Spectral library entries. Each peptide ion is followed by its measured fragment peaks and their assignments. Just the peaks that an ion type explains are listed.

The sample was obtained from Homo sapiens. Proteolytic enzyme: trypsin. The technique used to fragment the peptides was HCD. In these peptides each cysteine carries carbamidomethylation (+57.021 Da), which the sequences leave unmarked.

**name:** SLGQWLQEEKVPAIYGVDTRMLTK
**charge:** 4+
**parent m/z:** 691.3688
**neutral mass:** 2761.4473
- 129.102|158 [y1-H2O]
- 136.076|129 [imm. Y]
- 147.112|62 [y1]
- 159.092|162 [imm. W]
- 169.098|113 [int(PA)]
- 173.129|999 [a2]
- 186.087|132 [int(GQ)]
- 197.129|25 [int(VP)]
- 201.124|210 [b2]
- 248.161|40 [y2]
- 258.144|27 [b3]
- 282.182|30 [int(PAI)]
- 372.168|94 [int(GQW)]
- 375.221|36 [y6^2]
- 488.936|36 [y13^3]
- 592.311|112 [y10^2]
- 648.855|33 [y11^2]
- 731.068|28 [y19^3]
- 732.898|155 [y13^2]
- 733.400|193 [y13^2 isotope]
- 749.429|83 [y6]
- 782.427|44 [y14^2]
- 793.089|105 [y20^3]
- 854.785|197 [y22^3]
- 864.461|47 [y7]
- 963.534|29 [y8]
- 975.514|47 [y17^2]
- 1020.554|146 [y9]
- 1039.535|37 [y18^2]
- 1096.091|31 [y19^2]
- 1096.584|48 [y19^2 isotope]
- 1183.611|92 [y10]
- 1464.779|90 [y13]
Estimated probability: 0.99